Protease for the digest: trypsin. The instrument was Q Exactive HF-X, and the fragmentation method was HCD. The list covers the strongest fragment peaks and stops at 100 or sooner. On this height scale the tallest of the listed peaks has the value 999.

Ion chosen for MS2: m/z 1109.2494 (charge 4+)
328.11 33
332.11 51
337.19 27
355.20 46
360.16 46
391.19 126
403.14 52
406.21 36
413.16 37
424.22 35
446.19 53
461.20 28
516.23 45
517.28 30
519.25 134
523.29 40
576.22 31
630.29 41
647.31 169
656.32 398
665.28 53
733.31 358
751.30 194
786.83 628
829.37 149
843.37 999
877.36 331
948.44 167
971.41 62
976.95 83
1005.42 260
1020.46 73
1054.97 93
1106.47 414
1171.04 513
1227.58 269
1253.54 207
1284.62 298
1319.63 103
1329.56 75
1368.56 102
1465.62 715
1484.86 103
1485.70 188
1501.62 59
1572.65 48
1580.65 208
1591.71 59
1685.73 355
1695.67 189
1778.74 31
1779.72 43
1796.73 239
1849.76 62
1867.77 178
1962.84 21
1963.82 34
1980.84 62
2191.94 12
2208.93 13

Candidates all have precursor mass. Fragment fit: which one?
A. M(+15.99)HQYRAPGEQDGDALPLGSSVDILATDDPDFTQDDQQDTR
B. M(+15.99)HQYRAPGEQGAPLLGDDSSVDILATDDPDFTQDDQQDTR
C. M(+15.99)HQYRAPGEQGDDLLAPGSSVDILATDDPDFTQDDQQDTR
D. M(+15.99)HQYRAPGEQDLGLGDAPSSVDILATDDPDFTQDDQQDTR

Option: A; peptide: M(+15.99)HQYRAPGEQDGDALPLGSSVDILATDDPDFTQDDQQDTR.

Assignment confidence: 98%
Fragment matches:
m/z 391.19: y3 +DTR
m/z 519.25: y4 +Q
m/z 647.31: y5 +Q
m/z 877.36: y7 +DD
m/z 1005.42: y8 +Q
m/z 1106.47: y9 +T
m/z 1253.54: y10 +F
m/z 1368.56: y11 +D
m/z 1465.62: y12 +P
m/z 733.31: y12 2+
m/z 1580.65: y13 +D
m/z 1695.67: y14 +D
m/z 1796.73: y15 +T
m/z 1867.77: y16 +A
m/z 1980.84: y17 +L
m/z 2208.93: y19 +DI
m/z 413.16: b3 +M(+15.99)HQ
m/z 576.22: b4 +Y
m/z 1329.56: b11
m/z 665.28: b11 2+
m/z 1501.62: b13 +GD
m/z 1572.65: b14 +A
m/z 786.83: b14 2+
m/z 1685.73: b15 +L
m/z 843.37: b15 2+
m/z 948.44: b17 2+ +PL
m/z 976.95: b18 2+ +G
m/z 1020.46: b19 2+ +S
m/z 1171.04: b22 2+ +SVD
m/z 1227.58: b23 2+ +I
m/z 1319.63: b25 2+ +LA
m/z 630.29: y5-NH3
m/z 1849.76: y16-H2O
m/z 1962.84: y17-H2O
m/z 1963.82: y17-NH3
m/z 2191.94: y19-NH3
m/z 1054.97: b20-H2O 2+
m/z 328.11: internal-DDP
m/z 332.11: internal-TDD
m/z 355.20: internal-PLGS
m/z 360.16: internal-PDF
m/z 403.14: internal-ATDD
m/z 461.20: internal-PDFT